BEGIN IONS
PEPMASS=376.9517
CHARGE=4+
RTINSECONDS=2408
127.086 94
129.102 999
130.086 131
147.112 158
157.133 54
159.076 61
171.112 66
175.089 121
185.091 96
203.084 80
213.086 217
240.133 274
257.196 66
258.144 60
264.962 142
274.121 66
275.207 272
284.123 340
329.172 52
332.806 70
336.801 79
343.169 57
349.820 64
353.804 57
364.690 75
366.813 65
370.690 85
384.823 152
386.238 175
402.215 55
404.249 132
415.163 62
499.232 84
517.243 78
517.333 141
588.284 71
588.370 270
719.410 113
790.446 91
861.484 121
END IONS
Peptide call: TPDAMKAAMALEKK
Assignment confidence: almost certain, 99%
Mods: none
Calculated mass: 1503.7789 Da
Mass error: -0.8 ppm
Cleavages seen: 8 of 13
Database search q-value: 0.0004
Measured neutral mass: 1503.778 Da
Matched peaks: 129.102 = y1-H2O; 284.123 = int. PDA; 275.207 = y2; 588.370 = y5; 386.238 = y3-H2O; 147.112 = y1; 517.333 = y4; 404.249 = y3; 130.086 = y1-NH3; 861.484 = y8; 719.410 = y6; 790.446 = y7; 257.196 = y2-H2O; 274.121 = int. AAM; 171.112 = a2; 415.163 = int. PDAM; 402.215 = int. AMKA

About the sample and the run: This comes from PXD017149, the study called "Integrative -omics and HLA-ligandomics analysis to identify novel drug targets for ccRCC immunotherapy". The sample was prepared from Homo sapiens. Conditions of this sample: material: tumor tissue; clinical group: clear cell renal cell carcinoma; extract: HLA class II peptides (Tü39 and L243 immunoprecipitation). No protease step here; the peptides were measured undigested. Peptides were fragmented with HCD and the spectra were recorded on LTQ Orbitrap.